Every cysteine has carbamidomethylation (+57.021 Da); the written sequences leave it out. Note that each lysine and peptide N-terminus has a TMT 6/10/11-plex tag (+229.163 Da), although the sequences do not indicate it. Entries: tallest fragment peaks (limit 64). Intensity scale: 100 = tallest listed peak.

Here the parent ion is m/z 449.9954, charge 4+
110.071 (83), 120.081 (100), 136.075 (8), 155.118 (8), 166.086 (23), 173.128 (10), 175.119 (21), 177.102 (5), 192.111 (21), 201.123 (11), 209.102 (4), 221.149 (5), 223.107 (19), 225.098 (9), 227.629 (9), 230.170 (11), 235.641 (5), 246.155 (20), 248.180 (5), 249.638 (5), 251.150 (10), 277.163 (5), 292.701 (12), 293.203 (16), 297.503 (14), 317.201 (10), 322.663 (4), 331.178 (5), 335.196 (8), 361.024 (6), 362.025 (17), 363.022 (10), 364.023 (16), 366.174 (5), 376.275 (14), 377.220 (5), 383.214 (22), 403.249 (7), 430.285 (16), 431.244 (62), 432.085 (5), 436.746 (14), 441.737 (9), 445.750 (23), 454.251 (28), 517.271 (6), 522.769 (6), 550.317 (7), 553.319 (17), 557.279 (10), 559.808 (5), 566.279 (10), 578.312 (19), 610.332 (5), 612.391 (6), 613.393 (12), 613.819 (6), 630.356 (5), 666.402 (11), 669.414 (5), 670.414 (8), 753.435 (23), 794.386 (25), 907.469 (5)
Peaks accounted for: {"110.07": "imm. H", "120.08": "imm. F", "173.13": "internal-SL-28", "175.12": "y1", "192.11": "y3(2+)", "201.12": "internal-SL", "209.10": "internal-AH", "225.10": "internal-HS", "227.63": "y4(2+)", "230.17": "intact tag", "246.16": "y2", "251.15": "internal-LH", "277.16": "y5(2+)", "297.50": "y8(3+)", "317.20": "b1", "335.20": "y9(3+)", "366.17": "internal-DLH", "377.22": "y7(2+)", "383.21": "y3", "403.25": "a2", "431.24": "b2", "436.75": "y8-18(2+)", "445.75": "y8(2+)", "454.25": "y4", "522.77": "b7(2+)", "550.32": "a3", "553.32": "y5", "557.28": "b8-18(2+)", "559.81": "y10(2+)", "566.28": "b8(2+)", "578.31": "b3", "610.33": "y11(2+)", "613.82": "b9-18(2+)", "666.40": "y6", "753.44": "y7", "794.39": "b5", "907.47": "b6"}
ID: SNFTDLHSLVAHAR [99%]
Molecular formula: C76[13C]4H126N23[15N]O23 | Explained intensity: 72% | Bond coverage: 13 of 13 | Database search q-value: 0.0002 | Protein match: Nitroreductase (DQK91_11950, A0A6P1ZFG6) | Measured neutral mass: 1795.952 Da

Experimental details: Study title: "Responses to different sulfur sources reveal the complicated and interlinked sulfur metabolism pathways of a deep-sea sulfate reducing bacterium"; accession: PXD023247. Sample from Oceanidesulfovibrio marinus. Conditions of this sample: run type: fraction series; strain: CS1; material: cells. Digestion was done with trypsin. Recorded with HCD fragmentation (instrument: Q Exactive Plus).